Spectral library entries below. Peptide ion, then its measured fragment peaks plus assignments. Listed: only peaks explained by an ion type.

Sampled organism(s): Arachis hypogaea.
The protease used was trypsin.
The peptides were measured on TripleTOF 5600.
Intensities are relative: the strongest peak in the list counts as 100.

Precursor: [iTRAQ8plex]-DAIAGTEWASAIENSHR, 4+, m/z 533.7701
110.0706 | 9 [H immonium] / 158.0927 | 5 [y1-NH3] / 159.0910 | 25 [W immonium] / 175.1175 | 16 [y1]
225.0987 | 4 [SH internal] / 295.1493 | 5 [y2-NH3] / 298.1169 | 4 [EW-H2O internal] / 305.2101 | 4 [whole tag]
312.1788 | 6 [y2] / 316.1288 | 4 [EW internal] / 399.2157 | 5 [y3] / 420.2366 | 100 [b1]
463.2880 | 10 [a2] / 491.2743 | 85 [b2] / 496.2145 | 4 [y4-NH3] / 513.2448 | 15 [y4]
576.3702 | 11 [a3] / 604.3577 | 31 [b3] / 642.2944 | 27 [y5] / 675.3904 | 4 [b4]
755.3842 | 15 [y6] / 826.4052 | 9 [y7] / 913.4425 | 35 [y8] / 967.4594 | 3 [y9-NH3]
984.4777 | 22 [y9] / 1170.5793 | 7 [y10]
Probability: 99%

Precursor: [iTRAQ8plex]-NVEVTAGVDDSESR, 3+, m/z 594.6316
102.0532 | 9 [E immonium] / 175.1154 | 24 [y1] / 230.1132 | 12 [TAG internal] / 262.1485 | 26 [y2]
305.2094 | 22 [whole tag] / 391.2582 | 9 [a1] / 419.2540 | 100 [b1] / 478.2170 | 35 [y4]
490.3315 | 20 [a2] / 518.3178 | 70 [b2] / 619.3582 | 16 [a3] / 647.3635 | 91 [b3]
708.2794 | 34 [y6] / 807.3385 | 9 [y7] / 829.4659 | 11 [b5-H2O] / 864.3798 | 18 [y8]
935.3975 | 25 [y9] / 975.5150 | 11 [b7] / 1036.4658 | 13 [y10]
Probability: 99%

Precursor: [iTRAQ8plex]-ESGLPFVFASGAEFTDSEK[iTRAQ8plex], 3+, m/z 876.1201
434.2469 | 43 [b1] / 451.3142 | 100 [y1] / 493.2833 | 23 [a2] / 521.2855 | 28 [b2]
663.3939 | 65 [a4] / 667.3799 | 22 [y3] / 691.3923 | 86 [b4] / 782.4255 | 40 [y4]
788.4440 | 36 [b5] / 883.4572 | 51 [y5] / 935.5075 | 45 [b6] / 1030.5302 | 24 [y6]
1034.5968 | 28 [b7] / 1252.6749 | 23 [b9]
Probability: 99%

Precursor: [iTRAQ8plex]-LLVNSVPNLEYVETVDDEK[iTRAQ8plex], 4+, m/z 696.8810
136.0729 | 31 [Y immonium] / 201.1214 | 11 [TV internal] / 212.1029 | 53 [PN internal] / 305.2131 | 35 [whole tag]
325.1863 | 31 [PNL internal] / 390.2998 | 12 [a1] / 418.2932 | 100 [b1] / 451.3163 | 94 [y1]
454.2303 | 34 [PNLE internal] / 531.3796 | 92 [b2] / 562.3460 | 15 [y2-H2O] / 580.3527 | 20 [y2]
630.4469 | 72 [b3] / 716.3546 | 16 [PNLEYV internal] / 744.5006 | 15 [b4] / 810.4261 | 23 [y4]
813.5118 | 19 [b5-H2O] / 831.5218 | 28 [b5] / 909.4671 | 11 [y5] / 912.5846 | 15 [b6-H2O]
930.5947 | 10 [b6] / 1010.5473 | 13 [y6] / 1121.5580 | 10 [y7-H2O]
Probability: 99%